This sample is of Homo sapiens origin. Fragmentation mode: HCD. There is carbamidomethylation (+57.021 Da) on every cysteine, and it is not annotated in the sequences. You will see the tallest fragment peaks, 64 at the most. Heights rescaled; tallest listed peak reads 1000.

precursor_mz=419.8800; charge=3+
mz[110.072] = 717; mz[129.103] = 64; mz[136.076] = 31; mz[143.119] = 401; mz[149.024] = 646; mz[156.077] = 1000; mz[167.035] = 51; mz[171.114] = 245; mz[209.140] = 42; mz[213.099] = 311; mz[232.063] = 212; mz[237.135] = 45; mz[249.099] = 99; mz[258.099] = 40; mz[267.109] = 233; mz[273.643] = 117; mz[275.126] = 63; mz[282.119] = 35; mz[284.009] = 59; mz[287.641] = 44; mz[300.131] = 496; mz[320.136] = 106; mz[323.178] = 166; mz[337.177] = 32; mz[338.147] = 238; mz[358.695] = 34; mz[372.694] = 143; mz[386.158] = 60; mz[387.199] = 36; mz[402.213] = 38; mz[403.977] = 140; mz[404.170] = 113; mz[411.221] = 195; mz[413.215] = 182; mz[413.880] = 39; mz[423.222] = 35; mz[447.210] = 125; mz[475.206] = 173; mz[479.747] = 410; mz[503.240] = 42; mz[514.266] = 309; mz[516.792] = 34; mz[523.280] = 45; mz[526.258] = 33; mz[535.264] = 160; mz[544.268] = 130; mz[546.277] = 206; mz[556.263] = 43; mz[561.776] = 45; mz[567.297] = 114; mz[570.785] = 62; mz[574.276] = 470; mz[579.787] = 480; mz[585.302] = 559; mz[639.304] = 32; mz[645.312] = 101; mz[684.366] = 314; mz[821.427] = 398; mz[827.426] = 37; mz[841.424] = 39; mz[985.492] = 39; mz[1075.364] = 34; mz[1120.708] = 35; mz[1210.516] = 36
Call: VAEHHVATLSGH (90%)
Modified residues: none
Theoretical neutral mass: 1256.6262 Da
From protein: Cell division cycle protein 20 homolog (CDC20, Q12834)
Location: 297-308
Protein's organism: Homo sapiens
Neutral mass: 1256.618 Da
Peaks accounted for:
mz[110.072] = 717 <Imm-H>; mz[129.103] = 64 <n/a>; mz[136.076] = 31 <n/a>; mz[143.119] = 401 <a2+>; mz[149.024] = 646 <n/a>; mz[156.077] = 1000 <y1+>; mz[167.035] = 51 <n/a>; mz[171.114] = 245 <b2+>; mz[209.140] = 42 <int. HV-CO>; mz[213.099] = 311 <y2+>; mz[232.063] = 212 <n/a>; mz[237.135] = 45 <int. HV>; mz[249.099] = 99 <int. EH-H2O>; mz[258.099] = 40 <n/a>; mz[267.109] = 233 <int. EH>; mz[273.643] = 117 <n/a>; mz[275.126] = 63 <int. HH>; mz[282.119] = 35 <y3-H2O+>; mz[284.009] = 59 <n/a>; mz[287.641] = 44 <b5++>; mz[300.131] = 496 <y3+>; mz[320.136] = 106 <int. AEH-H2O>; mz[323.178] = 166 <n/a>; mz[337.177] = 32 <b6++>; mz[338.147] = 238 <int. AEH>; mz[358.695] = 34 <n/a>; mz[372.694] = 143 <b7++>; mz[386.158] = 60 <int. EHH-H2O>; mz[387.199] = 36 <n/a>; mz[402.213] = 38 <y8-H2O++>; mz[403.977] = 140 <n/a>; mz[404.170] = 113 <int. EHH>; mz[411.221] = 195 <y8++>; mz[413.215] = 182 <y4+>; mz[413.880] = 39 <precursor-H2O+++>; mz[423.222] = 35 <b8++>; mz[447.210] = 125 <n/a>; mz[475.206] = 173 <int. AEHH>; mz[479.747] = 410 <y9++>; mz[503.240] = 42 <int. EHHV>; mz[514.266] = 309 <y5+>; mz[516.792] = 34 <n/a>; mz[523.280] = 45 <b10++>; mz[526.258] = 33 <n/a>; mz[535.264] = 160 <y10-H2O++>; mz[544.268] = 130 <y10++>; mz[546.277] = 206 <a5+>; mz[556.263] = 43 <b5-H2O+>; mz[561.776] = 45 <n/a>; mz[567.297] = 114 <y6-H2O+>; mz[570.785] = 62 <y11-H2O++>; mz[574.276] = 470 <b5+>; mz[579.787] = 480 <y11++>; mz[585.302] = 559 <y6+>; mz[639.304] = 32 <n/a>; mz[645.312] = 101 <n/a>; mz[684.366] = 314 <y7+>; mz[821.427] = 398 <y8+>; mz[827.426] = 37 <b8-H2O+>; mz[841.424] = 39 <n/a>; mz[985.492] = 39 <n/a>; mz[1075.364] = 34 <n/a>; mz[1120.708] = 35 <n/a>; mz[1210.516] = 36 <n/a>